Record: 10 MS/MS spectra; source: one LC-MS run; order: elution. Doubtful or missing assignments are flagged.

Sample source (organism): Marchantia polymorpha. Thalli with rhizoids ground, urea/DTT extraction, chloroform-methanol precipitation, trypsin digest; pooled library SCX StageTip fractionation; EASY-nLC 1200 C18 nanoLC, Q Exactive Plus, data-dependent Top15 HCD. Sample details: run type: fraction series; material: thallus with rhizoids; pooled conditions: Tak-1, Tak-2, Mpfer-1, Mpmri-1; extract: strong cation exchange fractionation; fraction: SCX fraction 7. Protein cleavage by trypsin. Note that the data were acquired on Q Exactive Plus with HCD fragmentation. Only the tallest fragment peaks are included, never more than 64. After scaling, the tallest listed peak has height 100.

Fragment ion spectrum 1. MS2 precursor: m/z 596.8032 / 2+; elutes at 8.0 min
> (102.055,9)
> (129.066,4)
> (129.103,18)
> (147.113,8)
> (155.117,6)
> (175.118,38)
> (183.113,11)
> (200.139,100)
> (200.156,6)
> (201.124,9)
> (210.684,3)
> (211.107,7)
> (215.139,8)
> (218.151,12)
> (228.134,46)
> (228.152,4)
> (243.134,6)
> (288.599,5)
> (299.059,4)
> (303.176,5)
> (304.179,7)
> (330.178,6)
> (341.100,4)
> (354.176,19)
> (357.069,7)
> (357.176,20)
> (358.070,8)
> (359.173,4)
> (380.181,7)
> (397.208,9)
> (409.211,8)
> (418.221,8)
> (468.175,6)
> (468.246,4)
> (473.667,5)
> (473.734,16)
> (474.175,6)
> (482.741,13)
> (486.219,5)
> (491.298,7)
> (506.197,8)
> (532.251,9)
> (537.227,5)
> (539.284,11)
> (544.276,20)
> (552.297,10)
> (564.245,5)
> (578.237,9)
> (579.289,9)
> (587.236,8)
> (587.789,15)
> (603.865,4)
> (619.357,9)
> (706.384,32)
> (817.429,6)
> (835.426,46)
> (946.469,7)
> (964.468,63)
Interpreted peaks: 175.118 [y(1) +R] | 491.298 [y(4) +TSK] | 619.357 [y(5) +Q] | 706.384 [y(6) +S] | 835.426 [y(7) +E] | 418.221 [y(7)++] | 964.468 [y(8) +E] | 482.741 [y(8)++] | 539.284 [y(9)++ +L] | 228.134 [b(2) +NL] | 357.176 [b(3) +E] | 486.219 [b(4) +E] | 817.429 [y(7)-H2O] | 409.211 [y(7)-H2O++] | 946.469 [y(8)-H2O] | 473.734 [y(8)-H2O++] | 211.107 [b(2)-NH3] | 200.139 [a(2)] | 587.789 [precursor-NH3++] | 215.139 [internal LE-CO] | 243.134 [internal LE] | 102.055 [imm E]
Sequence: NLEESQTSKR at M+1 (0.99)
Molecular formula: C47H82N16O20 | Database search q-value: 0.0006 | Protein: Prefoldin subunit 6 (Mp_3g06090, A0AAF6AXX0) | Location: 99-108

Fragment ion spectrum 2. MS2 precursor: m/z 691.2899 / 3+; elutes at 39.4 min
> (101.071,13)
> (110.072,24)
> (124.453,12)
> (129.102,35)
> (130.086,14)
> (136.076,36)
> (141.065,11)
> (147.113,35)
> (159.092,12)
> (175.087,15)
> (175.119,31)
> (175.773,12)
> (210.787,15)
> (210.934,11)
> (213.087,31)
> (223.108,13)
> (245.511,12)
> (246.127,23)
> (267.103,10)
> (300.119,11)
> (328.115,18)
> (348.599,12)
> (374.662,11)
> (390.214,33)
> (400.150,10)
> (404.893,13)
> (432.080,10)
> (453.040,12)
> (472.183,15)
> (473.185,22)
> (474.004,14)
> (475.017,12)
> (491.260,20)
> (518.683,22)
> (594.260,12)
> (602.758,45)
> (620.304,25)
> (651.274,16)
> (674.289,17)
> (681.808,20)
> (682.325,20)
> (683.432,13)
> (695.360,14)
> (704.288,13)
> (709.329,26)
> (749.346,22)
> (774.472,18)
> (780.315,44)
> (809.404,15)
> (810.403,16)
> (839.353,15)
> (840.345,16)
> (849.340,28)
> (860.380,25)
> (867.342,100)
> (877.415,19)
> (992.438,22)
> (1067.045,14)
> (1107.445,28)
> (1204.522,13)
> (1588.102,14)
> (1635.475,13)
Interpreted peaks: 147.113 [y(1) +K] | 390.214 [y(3) +GW] | 491.260 [y(4) +T] | 620.304 [y(5) +E] | 749.346 [y(6) +E] | 877.415 [y(7) +Q] | 992.438 [y(8) +D] | 1204.522 [y(10) +PD] | 602.758 [y(10)++] | 651.274 [b(5)] | 780.315 [b(6) +E] | 867.342 [b(7) +S] | 129.102 [y(1)-H2O] | 130.086 [y(1)-NH3] | 860.380 [y(7)-NH3] | 849.340 [b(7)-H2O] | 223.108 [a(2)] | 839.353 [a(7)] | 213.087 [internal PD] | 300.119 [internal SPD] | 328.115 [internal PDD] | 101.071 [imm Q] | 136.076 [imm Y] | 159.092 [imm W]
Sequence: YSRDEESPDDQEETGWK at M+1 (0.99)
Molecular formula: C86H123N23O37 | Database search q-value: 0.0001 | Protein: Transmembrane 9 superfamily member (AXG93_4343s1660, A0A176VWY3) | Location: 257-273

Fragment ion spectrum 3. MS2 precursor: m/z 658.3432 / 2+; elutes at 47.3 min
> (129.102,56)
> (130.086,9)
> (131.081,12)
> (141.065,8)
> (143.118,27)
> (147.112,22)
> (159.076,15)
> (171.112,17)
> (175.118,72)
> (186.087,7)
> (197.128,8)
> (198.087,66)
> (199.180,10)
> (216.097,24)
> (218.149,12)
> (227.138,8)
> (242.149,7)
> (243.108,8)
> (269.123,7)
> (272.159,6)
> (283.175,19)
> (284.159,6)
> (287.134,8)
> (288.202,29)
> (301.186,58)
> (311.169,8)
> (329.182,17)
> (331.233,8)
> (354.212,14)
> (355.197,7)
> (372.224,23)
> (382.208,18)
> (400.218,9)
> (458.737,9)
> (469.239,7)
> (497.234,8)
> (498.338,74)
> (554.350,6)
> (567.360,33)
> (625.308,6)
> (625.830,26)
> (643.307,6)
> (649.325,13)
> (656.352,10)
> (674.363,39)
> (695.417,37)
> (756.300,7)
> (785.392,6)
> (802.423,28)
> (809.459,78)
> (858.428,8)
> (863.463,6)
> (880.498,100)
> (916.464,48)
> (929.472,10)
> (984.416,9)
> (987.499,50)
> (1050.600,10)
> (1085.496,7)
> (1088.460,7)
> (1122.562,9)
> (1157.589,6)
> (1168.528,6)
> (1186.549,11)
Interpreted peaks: 175.118 [y(1) +R] | 288.202 [y(2) +I] | 674.363 [y(5) +C[Carbamidomethyl]P[Oxidation]I] | 802.423 [y(6) +Q] | 916.464 [y(7) +N] | 458.737 [y(7)++] | 987.499 [y(8) +A] | 159.076 [b(2) +GT] | 216.097 [b(3) +G] | 329.182 [b(4) +L] | 400.218 [b(5) +A] | 785.392 [y(6)-NH3] | 141.065 [b(2)-H2O] | 198.087 [b(3)-H2O] | 311.169 [b(4)-H2O] | 382.208 [b(5)-H2O] | 497.234 [b(6)-NH3] | 131.081 [a(2)] | 301.186 [a(4)] | 372.224 [a(5)] | 242.149 [internal GLA] | 272.159 [internal TGL]
Sequence: GTGLANQC[Carbamidomethyl]P[Oxidation]IIR (0.70)

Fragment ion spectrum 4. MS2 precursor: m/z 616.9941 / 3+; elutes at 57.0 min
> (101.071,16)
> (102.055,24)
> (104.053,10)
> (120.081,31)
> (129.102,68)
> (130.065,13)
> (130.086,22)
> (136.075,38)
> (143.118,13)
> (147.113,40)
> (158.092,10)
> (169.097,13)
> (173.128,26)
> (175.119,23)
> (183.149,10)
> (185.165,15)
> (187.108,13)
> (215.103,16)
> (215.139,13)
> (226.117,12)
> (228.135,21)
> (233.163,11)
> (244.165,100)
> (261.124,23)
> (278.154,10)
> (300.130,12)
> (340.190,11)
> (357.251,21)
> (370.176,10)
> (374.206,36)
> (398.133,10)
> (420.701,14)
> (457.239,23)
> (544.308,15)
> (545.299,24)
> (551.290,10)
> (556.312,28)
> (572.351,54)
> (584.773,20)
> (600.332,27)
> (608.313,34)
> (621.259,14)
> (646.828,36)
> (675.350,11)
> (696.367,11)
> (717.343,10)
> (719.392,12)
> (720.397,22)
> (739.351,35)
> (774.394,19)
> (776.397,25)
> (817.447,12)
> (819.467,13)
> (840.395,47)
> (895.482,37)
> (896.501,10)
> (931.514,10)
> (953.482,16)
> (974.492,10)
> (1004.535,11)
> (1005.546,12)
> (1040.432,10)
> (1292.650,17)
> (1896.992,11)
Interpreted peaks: 147.113 [y(1) +K] | 551.290 [y(4) +EM[Oxidation]K] | 608.313 [y(5) +G] | 739.351 [y(6) +M] | 370.176 [y(6)++] | 840.395 [y(7) +T] | 420.701 [y(7)++] | 953.482 [y(8) +I] | 1292.650 [y(11) +PIE] | 646.828 [y(11)++] | 696.367 [y(12)++ +V] | 817.447 [y(14)++ +NK] | 215.103 [b(2) +VD] | 457.239 [b(4) +NK] | 556.312 [b(5) +V] | 895.482 [b(8) +PIE] | 129.102 [y(1)-H2O] | 130.086 [y(1)-NH3] | 544.308 [y(5)-CH4SO] | 675.350 [y(6)-CH4SO] | 776.397 [y(7)-CH4SO] | 187.108 [a(2)] | 340.190 [internal PIE] | 102.055 [imm E] | 104.053 [imm M]
Sequence: VDNKVPIEITMGEM[Oxidation]KK at M+1 (0.98)
Molecular formula: C79H138N20O26S2 | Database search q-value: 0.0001 | Protein: NADP-dependent oxidoreductase domain-containing protein (AXG93_2789s1170, A0A176W814) | Location: 127-142

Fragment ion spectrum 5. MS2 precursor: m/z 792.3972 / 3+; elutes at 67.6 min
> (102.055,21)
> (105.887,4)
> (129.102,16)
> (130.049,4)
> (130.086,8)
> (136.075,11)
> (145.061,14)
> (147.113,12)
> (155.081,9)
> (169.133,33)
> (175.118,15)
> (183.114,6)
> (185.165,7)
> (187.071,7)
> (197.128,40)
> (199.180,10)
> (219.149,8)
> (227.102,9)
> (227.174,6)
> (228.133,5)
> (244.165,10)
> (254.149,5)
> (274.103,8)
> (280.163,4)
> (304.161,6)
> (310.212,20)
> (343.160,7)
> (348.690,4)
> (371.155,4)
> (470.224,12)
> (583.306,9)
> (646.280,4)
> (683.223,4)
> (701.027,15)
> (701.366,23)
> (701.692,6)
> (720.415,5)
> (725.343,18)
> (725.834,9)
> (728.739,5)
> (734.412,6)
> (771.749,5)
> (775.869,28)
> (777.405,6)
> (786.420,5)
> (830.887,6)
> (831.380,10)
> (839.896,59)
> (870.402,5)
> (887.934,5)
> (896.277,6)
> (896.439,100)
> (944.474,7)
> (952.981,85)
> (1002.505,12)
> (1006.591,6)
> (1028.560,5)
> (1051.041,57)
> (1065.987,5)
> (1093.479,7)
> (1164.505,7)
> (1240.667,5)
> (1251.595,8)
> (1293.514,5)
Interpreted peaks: 175.118 [y(1) +R] | 304.161 [y(2) +E] | 725.343 [y(13)++] | 775.869 [y(14)++ +T] | 839.896 [y(15)++ +Q] | 896.439 [y(16)++ +L] | 952.981 [y(17)++ +I] | 1002.505 [y(18)++ +V] | 1051.041 [y(19)++ +P] | 701.027 [y(19)+++] | 145.061 [b(2) +SG] | 274.103 [b(3) +E] | 371.155 [b(4) +P] | 470.224 [b(5) +V] | 583.306 [b(6) +I] | 830.887 [y(15)-H2O++] | 831.380 [y(15)-NH3++] | 944.474 [y(17)-NH3++] | 343.160 [a(4)] | 169.133 [internal PV-CO] | 187.071 [internal GE] | 197.128 [internal PV] | 199.180 [internal IL-CO] | 227.102 [internal EP] | 227.174 [internal IL] | 228.133 [internal NI] | 310.212 [internal PVI] | 102.055 [imm E] | 136.075 [imm Y] | 701.366 [y(19)+++ 13C]
Sequence: SGEPVILQTNIYANGNGGREER at M+1 (0.90)
Molecular formula: C99H160N32O36 | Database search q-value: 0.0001

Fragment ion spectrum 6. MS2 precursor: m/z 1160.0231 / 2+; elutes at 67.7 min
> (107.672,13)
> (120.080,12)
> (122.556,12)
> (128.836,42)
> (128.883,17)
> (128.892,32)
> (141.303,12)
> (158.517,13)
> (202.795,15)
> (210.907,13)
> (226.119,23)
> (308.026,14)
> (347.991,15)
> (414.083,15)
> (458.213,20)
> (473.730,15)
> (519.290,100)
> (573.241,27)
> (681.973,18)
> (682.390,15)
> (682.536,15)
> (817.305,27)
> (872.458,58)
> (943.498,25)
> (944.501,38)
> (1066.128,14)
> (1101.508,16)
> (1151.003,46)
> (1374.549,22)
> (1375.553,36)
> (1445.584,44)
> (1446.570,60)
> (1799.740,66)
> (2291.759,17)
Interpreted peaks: 519.290 [y(4)] | 872.458 [y(7) +PQQ] | 943.498 [y(8) +A] | 458.213 [b(3) +RWD] | 573.241 [b(4) +D] | 817.305 [b(6) +ED] | 1374.549 [b(11)] | 1445.584 [b(12) +A] | 120.080 [imm F] | 944.501 [y(8) 13C] | 1375.553 [b(11) 13C]
Sequence: RWDDEDEVEAEAPQQPQFK at M+2 (0.90)
Molecular formula: C100H145N27O37 | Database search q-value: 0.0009 | Protein: LysM domain-containing protein (AXG93_4448s1050, A0A176VD03) | Location: 1628-1646

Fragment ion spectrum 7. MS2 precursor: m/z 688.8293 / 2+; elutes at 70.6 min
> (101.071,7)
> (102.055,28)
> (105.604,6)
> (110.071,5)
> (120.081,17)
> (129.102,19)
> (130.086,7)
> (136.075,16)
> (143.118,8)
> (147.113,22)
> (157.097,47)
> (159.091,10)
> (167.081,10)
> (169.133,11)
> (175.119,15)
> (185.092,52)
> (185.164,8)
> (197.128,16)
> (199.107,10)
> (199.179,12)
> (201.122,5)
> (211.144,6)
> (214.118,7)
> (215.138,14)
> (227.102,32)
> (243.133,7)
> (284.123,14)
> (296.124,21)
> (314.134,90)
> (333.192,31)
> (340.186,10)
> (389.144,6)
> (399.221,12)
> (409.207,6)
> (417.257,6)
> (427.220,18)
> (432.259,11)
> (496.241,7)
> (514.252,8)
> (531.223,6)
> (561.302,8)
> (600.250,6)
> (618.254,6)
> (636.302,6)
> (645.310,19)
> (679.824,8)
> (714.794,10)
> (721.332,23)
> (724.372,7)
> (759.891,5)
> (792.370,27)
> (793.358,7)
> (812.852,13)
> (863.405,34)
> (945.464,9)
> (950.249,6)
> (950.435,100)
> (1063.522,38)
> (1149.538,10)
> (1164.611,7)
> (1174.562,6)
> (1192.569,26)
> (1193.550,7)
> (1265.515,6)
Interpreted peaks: 147.113 [y(1) +K] | 333.192 [y(2) +W] | 432.259 [y(3) +V] | 561.302 [y(4) +E] | 721.332 [y(5) +C[Carbamidomethyl]] | 792.370 [y(6) +A] | 863.405 [y(7) +A] | 950.435 [y(8) +S] | 1063.522 [y(9) +L] | 1192.569 [y(10) +E] | 645.310 [y(11)++ +P] | 185.092 [b(2) +SP] | 314.134 [b(3) +E] | 427.220 [b(4) +L] | 514.252 [b(5) +S] | 129.102 [y(1)-H2O] | 130.086 [y(1)-NH3] | 1174.562 [y(10)-H2O] | 636.302 [y(11)-H2O++] | 167.081 [b(2)-H2O] | 296.124 [b(3)-H2O] | 409.207 [b(4)-H2O] | 496.241 [b(5)-H2O] | 157.097 [a(2)] | 399.221 [a(4)] | 679.824 [precursor-H2O++] | 199.107 [internal PE-CO] | 201.122 [internal LS] | 215.138 [internal EL-CO] | 227.102 [internal PE] | 243.133 [internal EL] | 340.186 [internal PEL] | 102.055 [imm E] | 159.091 [imm W]
Sequence: SPELSAAC[Carbamidomethyl]EVWK (0.99)
Molecular formula: C60H93N15O20S | Precursor mass error: -0.1 ppm | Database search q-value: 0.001 | Cleavage: one end was not made by the enzyme

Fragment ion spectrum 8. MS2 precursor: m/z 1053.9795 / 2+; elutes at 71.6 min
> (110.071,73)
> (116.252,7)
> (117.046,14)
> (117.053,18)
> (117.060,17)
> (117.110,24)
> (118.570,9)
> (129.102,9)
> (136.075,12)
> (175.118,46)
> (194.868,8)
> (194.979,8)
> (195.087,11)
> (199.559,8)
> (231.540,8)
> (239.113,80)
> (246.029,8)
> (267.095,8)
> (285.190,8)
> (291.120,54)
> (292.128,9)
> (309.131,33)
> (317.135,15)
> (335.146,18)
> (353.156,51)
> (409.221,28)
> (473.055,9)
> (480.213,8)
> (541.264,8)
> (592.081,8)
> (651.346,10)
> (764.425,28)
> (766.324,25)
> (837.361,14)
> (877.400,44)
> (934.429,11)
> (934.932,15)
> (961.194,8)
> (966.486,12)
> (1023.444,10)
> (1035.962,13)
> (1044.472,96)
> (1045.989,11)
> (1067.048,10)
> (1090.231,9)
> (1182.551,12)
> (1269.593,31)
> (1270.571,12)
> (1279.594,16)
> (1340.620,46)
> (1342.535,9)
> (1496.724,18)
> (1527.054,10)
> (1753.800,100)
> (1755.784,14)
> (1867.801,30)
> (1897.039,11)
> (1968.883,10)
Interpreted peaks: 175.118 [y(1) +R] | 409.221 [y(3) +AY] | 651.346 [y(5) +LE] | 764.425 [y(6) +L] | 966.486 [y(8) +SD] | 1182.551 [y(10) +SE] | 1269.593 [y(11) +S] | 1340.620 [y(12) +A] | 1496.724 [y(14) +GV] | 1753.800 [y(16) +PC[Carbamidomethyl]] | 877.400 [y(16)++] | 934.429 [y(17)++ +N] | 1968.883 [y(18) +T] | 239.113 [b(2) +HT] | 353.156 [b(3) +N] | 766.324 [b(7)] | 837.361 [b(8) +A] | 1342.535 [b(13)] | 335.146 [b(3)-H2O] | 1044.472 [precursor-H2O++] | 110.071 [imm H] | 136.075 [imm Y] | 934.932 [y(17)++ 13C]
Sequence: HTNPC[Carbamidomethyl]GVASSESDLLEAYR at M+1 (0.99)
Molecular formula: C87H136N26O33S | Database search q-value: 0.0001

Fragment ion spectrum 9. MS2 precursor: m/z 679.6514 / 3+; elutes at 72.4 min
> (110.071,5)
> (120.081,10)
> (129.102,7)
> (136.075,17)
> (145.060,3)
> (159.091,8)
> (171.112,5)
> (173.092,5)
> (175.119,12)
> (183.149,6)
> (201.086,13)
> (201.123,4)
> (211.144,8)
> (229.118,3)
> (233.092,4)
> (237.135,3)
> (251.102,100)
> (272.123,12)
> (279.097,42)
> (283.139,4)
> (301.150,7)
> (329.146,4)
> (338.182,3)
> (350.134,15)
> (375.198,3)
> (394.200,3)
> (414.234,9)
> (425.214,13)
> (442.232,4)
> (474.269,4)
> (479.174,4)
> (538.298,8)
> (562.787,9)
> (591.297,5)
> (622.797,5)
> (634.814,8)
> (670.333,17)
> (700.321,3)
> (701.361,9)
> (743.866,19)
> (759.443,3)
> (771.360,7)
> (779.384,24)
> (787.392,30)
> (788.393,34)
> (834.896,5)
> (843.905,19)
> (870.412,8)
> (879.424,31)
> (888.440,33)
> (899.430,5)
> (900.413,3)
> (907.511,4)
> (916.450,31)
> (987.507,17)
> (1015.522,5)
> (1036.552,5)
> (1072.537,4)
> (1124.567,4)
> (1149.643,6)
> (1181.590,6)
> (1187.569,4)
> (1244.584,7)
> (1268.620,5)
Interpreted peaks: 175.119 [y(1) +R] | 375.198 [y(3) +AE] | 474.269 [y(4) +V] | 787.392 [y(7) +PSE] | 394.200 [y(7)++] | 888.440 [y(8) +T] | 987.507 [y(9) +V] | 1124.567 [y(10) +H] | 562.787 [y(10)++] | 1181.590 [y(11) +G] | 591.297 [y(11)++] | 1268.620 [y(12) +S] | 634.814 [y(12)++] | 670.333 [y(13)++ +A] | 743.866 [y(14)++ +F] | 779.384 [y(15)++ +A] | 843.905 [y(16)++ +E] | 879.424 [y(17)++ +A] | 279.097 [b(2) +DY] | 350.134 [b(3) +A] | 479.174 [b(4) +E] | 834.896 [y(16)-H2O++] | 870.412 [y(17)-H2O++] | 251.102 [a(2)] | 145.060 [internal SG] | 171.112 [internal VA] | 173.092 [internal AE-CO] | 201.086 [internal AE] | 201.123 [internal VT] | 229.118 [internal EV] | 237.135 [internal HV] | 272.123 [internal AEA] | 338.182 [internal HVT] | 110.071 [imm H] | 120.081 [imm F] | 136.075 [imm Y] | 788.393 [y(7) 13C]
Sequence: DYAEAFASGHVTPSEVAER at M+1 (0.99)
Molecular formula: C88H130N24O32 | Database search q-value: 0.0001

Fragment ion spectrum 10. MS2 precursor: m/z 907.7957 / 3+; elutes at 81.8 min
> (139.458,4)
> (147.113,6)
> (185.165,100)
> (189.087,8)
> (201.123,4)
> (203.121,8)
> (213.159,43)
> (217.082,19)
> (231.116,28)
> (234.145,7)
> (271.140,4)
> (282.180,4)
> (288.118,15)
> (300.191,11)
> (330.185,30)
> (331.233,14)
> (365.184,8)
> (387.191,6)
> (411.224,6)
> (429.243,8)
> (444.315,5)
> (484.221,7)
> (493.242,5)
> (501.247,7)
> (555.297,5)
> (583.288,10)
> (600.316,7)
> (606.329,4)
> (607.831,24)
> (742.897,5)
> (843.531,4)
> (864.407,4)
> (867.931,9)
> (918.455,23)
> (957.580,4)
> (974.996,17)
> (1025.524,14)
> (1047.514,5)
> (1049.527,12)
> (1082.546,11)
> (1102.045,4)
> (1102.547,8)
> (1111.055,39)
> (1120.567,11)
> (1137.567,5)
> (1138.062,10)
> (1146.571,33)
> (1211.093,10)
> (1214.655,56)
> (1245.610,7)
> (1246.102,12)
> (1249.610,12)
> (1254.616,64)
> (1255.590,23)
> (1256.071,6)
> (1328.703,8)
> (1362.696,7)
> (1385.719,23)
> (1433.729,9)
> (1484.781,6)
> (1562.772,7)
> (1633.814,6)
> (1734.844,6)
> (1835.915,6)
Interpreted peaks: 147.113 [y(1) +K] | 234.145 [y(2) +S] | 365.184 [y(3) +M] | 493.242 [y(4) +Q] | 606.329 [y(5) +L] | 864.407 [y(7) +EE] | 1049.527 [y(9) +GK] | 1120.567 [y(10) +A] | 1249.610 [y(11) +E] | 1362.696 [y(12) +L] | 1433.729 [y(13) +A] | 1562.772 [y(14) +E] | 1633.814 [y(15) +A] | 1734.844 [y(16) +T] | 867.931 [y(16)++] | 1835.915 [y(17) +T] | 918.455 [y(17)++] | 974.996 [y(18)++ +L] | 1025.524 [y(19)++ +T] | 1082.546 [y(20)++ +N] | 1111.055 [y(21)++ +G] | 1146.571 [y(22)++ +A] | 1211.093 [y(23)++ +E] | 1254.616 [y(24)++ +S] | 213.159 [b(2) +VI] | 300.191 [b(3) +S] | 1102.547 [y(10)-H2O] | 1102.045 [y(21)-H2O++] | 1137.567 [y(22)-H2O++] | 1138.062 [y(22)-NH3++] | 1245.610 [y(24)-H2O++] | 1246.102 [y(24)-NH3++] | 282.180 [b(3)-H2O] | 411.224 [b(4)-H2O] | 185.165 [a(2)] | 189.087 [internal SE-CO] | 201.123 [internal IS] | 217.082 [internal SE] | 288.118 [internal SEA]
Sequence: VISEAGNTLTTAEALEAGKEELQMSK at M+1 (0.99)
Molecular formula: C114H194N30O44S | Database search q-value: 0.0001 | Protein: protein-histidine N-methyltransferase (Mp_7g19620, A0AAF6C1H8) | Location: 468-493